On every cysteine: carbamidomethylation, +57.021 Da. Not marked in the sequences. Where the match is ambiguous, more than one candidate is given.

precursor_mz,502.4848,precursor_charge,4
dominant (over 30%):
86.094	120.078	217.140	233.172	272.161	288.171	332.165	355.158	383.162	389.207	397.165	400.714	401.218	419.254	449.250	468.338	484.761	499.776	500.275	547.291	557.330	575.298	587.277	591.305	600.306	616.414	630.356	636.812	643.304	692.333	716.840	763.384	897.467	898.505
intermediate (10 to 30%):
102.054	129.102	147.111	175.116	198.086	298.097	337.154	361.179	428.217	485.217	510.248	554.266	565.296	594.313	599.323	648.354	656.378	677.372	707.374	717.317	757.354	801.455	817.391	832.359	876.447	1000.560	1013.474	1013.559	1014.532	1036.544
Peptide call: LAENFCVCHLATGDMLR (99%)
Modifications: only the fixed ones
Monoisotopic mass: 2005.9172 Da
Precursor error: -3.5 ppm
Share of listed intensity explained: 18%
Cleavages seen: 8 of 16
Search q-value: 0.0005
Species: Homo sapiens
Neutral mass: 2005.910 Da
Order not fixed by the main ion series: L1-N4, C8-H9, T12-L16
Annotation:
  120.078 Imm-F
  692.333 y_6
  763.384 y_7
  636.812 y_11^2
  587.277 y_10^2
  86.094 Imm-L/I
  716.840 y_12^2
  175.116 y_1
  102.054 Imm-E
  428.217 b_4
  876.447 y_8

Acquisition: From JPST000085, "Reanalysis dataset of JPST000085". The biological source of the sample is Homo sapiens. Conditions of this sample: strain: 585A1 induced pluripotent stem cell line; material: cells. The proteins were cleaved with trypsin. Spectra were acquired on TripleTOF 5600.